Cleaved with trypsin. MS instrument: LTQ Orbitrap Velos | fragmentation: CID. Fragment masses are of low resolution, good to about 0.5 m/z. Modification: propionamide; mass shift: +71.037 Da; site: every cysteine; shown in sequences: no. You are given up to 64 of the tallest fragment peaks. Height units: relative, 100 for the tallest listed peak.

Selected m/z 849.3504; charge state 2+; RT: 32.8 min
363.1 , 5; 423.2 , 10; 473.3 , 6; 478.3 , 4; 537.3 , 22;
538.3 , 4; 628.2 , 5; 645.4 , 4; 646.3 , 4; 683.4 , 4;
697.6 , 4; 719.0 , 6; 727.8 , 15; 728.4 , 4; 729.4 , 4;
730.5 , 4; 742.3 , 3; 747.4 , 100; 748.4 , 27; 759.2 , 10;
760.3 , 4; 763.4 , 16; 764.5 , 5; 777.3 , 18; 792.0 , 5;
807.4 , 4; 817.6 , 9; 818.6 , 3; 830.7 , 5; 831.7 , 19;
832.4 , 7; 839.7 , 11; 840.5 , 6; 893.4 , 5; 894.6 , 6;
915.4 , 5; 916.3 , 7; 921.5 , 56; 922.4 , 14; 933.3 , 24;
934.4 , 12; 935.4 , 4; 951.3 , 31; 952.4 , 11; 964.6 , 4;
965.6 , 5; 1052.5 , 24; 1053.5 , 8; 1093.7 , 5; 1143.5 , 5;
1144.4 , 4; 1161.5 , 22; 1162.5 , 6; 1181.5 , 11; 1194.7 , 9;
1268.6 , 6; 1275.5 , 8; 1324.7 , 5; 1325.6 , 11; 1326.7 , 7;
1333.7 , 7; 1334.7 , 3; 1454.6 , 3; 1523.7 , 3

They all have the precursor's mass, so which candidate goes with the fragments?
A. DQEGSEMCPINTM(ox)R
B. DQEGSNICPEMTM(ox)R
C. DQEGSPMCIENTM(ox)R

A
The counts of b and y ions that match are 17 for A, 11 for B and 11 for C.

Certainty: very high
Ion assignments: 423.2 = y3 | 537.3 = y4 | 538.3 = y4 13C | 628.2 = b6-H2O | 727.8 = y12++ | 730.5 = y6-NH3 | 747.4 = y6 | 748.4 = y6 13C | 759.2 = b7-H2O | 777.3 = b7 | 792.0 = y13++ | 921.5 = y7 | 922.4 = y7 13C | 933.3 = b8-H2O | 951.3 = b8 | 952.4 = b8 13C | 1052.5 = y8 | 1053.5 = y8 13C | 1143.5 = b10-H2O | 1161.5 = b10 | 1162.5 = b10 13C | 1181.5 = y9 | 1268.6 = y10 | 1275.5 = b11 | 1325.6 = y11 | 1326.7 = y11 13C | 1454.6 = y12 | 1523.7 = b13